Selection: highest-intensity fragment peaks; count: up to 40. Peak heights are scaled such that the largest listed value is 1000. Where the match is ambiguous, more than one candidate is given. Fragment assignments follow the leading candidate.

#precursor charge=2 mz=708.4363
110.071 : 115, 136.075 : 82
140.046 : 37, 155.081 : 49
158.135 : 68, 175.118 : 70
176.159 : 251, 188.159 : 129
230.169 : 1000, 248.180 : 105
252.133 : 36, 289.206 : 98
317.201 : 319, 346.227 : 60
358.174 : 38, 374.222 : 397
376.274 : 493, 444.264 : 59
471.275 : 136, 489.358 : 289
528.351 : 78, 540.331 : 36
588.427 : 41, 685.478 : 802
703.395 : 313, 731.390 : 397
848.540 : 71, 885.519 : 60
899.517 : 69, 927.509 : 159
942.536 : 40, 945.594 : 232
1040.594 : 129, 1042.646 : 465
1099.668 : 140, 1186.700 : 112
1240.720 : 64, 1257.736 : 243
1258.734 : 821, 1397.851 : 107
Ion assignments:
m/z 376.274: y1 +K(+229.16)
m/z 489.358: y2 +L
m/z 588.427: y3 +V
m/z 685.478: y4 +P
m/z 848.540: y5 +Y
m/z 945.594: y6 +P
m/z 1042.646: y7 +P
m/z 1099.668: y8 +G
m/z 317.201: b1 +(+229.16)-S
m/z 374.222: b2 +G
m/z 471.275: b3 +P
m/z 731.390: b5 +PY
m/z 927.509: b7 +PV
m/z 1040.594: b8 +L
m/z 289.206: a1
m/z 346.227: a2
m/z 703.395: a5
m/z 899.517: a7
m/z 155.081: int GP
m/z 252.133: int GPP
m/z 358.174: int PPY
m/z 136.075: Imm-Y
m/z 230.169: cleaved tag
Peptide call: (+229.16)-SGPPYPVLK(+229.16)
Confidence: high
Mods: a TMT 6/10/11-plex tag on the N-terminus and a TMT 6/10/11-plex tag on K9; Molecular formula: C62[13C]8H112N12[15N]2O16; Calculated mass: 1414.8590 Da; Precursor mass error: -0.7 ppm; Intensity explained: 71%; Backbone bonds with an ion: 8 of 8; Protein: C3/C5 convertase (NvBf-1, B9X082); Protein's organism: Nematostella vectensis; Precursor neutral mass: 1414.858 Da

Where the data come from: The biological material was derived from Nematostella vectensis. Recorded for this sample: material: decellularized mesoglea (extracellular matrix). The protease here was trypsin. The instrument used was Q Exactive.